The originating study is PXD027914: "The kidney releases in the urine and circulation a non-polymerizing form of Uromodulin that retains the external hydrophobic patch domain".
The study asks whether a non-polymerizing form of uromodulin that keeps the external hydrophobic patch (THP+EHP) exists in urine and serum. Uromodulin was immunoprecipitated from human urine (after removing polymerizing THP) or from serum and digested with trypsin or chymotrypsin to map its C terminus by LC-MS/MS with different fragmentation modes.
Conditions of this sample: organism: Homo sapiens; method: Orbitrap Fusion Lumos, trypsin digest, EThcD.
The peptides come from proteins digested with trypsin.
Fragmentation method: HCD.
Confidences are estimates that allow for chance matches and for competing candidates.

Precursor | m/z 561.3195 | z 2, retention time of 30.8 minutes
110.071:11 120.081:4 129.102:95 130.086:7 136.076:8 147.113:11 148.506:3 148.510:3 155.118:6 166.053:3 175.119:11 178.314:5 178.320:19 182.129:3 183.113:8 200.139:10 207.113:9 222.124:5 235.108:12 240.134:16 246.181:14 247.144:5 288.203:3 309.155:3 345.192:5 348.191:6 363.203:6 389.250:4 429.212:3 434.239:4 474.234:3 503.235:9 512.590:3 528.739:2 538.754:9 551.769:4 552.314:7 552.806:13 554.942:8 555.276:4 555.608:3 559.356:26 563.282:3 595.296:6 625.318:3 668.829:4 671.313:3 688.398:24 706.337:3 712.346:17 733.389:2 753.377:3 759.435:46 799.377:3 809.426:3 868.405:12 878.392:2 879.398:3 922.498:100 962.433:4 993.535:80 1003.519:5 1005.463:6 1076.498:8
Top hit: KAYAEGLTLR
Conf.: firm
Competing matches: n/a
PTMs: none; Molecular formula: C50H84N14O15; Calculated monoisotopic mass: 1120.6241 Da; Intensity explained: 52%; Cleavages seen: 8 of 9; Measured neutral mass: 1120.624 Da; Order not fixed by the main ion series: G6-L7
Peak labels: 136.076 is Imm-Y | 175.119 is y1 | 182.129 is b2-H2O | 183.113 is b2-NH3 | 200.139 is b2 | 207.113 is int. AY-CO | 235.108 is int. AY | 288.203 is y2 | 345.192 is b3-H2O | 363.203 is b3 | 389.250 is y3 | 434.239 is b4 | 552.314 is parent-H2O^2 | 552.806 is parent-NH3^2 | 559.356 is y5 | 563.282 is b5 | 688.398 is y6 | 733.389 is b7 | 759.435 is y7 | 922.498 is y8 | 993.535 is y9